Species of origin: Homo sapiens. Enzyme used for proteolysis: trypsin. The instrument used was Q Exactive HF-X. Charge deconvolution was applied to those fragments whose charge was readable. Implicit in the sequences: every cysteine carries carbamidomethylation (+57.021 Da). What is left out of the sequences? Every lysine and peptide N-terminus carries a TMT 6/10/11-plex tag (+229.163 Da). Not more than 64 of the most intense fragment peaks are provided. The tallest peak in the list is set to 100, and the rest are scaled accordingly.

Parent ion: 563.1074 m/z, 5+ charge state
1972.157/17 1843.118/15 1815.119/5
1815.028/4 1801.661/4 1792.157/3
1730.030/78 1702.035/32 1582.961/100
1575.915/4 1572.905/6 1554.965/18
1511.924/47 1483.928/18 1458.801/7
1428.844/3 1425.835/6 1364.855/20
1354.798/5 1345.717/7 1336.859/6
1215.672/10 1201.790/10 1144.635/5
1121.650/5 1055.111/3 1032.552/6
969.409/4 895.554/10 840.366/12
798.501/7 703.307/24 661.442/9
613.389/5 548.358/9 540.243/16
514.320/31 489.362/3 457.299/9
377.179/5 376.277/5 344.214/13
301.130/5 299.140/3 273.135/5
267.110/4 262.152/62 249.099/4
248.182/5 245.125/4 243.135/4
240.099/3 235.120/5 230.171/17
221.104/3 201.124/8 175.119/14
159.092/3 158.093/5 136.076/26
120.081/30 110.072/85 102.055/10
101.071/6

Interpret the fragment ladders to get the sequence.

Since the precursor at m/z 563.1074 has charge 5+, its neutral mass is 2810.501 Da.

With water plus a proton (19.018) as the starting point, the y ladder from the C-terminus reads:
y1 175.119: +156.101 = R
y2 262.152: +87.033 = S
y3 377.179: +115.027 = D
y4 540.243: +163.064 = Y
y5 703.307: +163.064 = Y
y6 840.366: +137.059 = H
y7 969.409: +129.043 = E
Spacing between the final y ion and MH+: 1842.10 = a gap, left open

b ions: N-terminus first, starting mass one proton (1.007):
b 1201.790: +1200.783 = a gap, left open
b 1364.855: +163.065 = Y
b 1511.924: +147.069 = F
b 1582.961: +71.037 = A
b 1730.030: +147.069 = F
b 1843.118: +113.088 = L/I
b 1972.157: +129.039 = E

Sequence with mass gaps: {1200.783}YFAFLEHYYDSR. Each L may be isoleucine.

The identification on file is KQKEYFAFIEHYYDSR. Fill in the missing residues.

- [TMT6plex]-K[TMT6plex]QK[TMT6plex]E: calculated 1200.780, observed 1200.783
Whole peptide: calculated 2810.500 Da, measured 2810.501.

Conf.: very strong
Peak identities: y1+ 175.119 | y2+ 262.152 | y3+ 377.179 | y4+ 540.243 | y5+ 703.307 | y6+ 840.366 | y7+ 969.409 | b4+ 1201.790 | b5+ 1364.855 | b6+ 1511.924 | b7+ 1582.961 | b8+ 1730.030 | b9+ 1843.118 | b10+ 1972.157 | b11++ 1055.111 | y1-NH3+ 158.093 | y2-NH3+ 245.125 | a5+ 1336.859 | a6+ 1483.928 | a7+ 1554.965 | a8+ 1702.035 | a9+ 1815.119 | internal IE 243.135 | internal EH-H2O 249.099 | internal EH 267.110 | internal HY-CO 273.135 | internal HY 301.130 | immonium Q 101.071 | immonium E 102.055 | immonium H 110.072 | immonium F 120.081 | immonium Y 136.076 | cleaved tag 230.171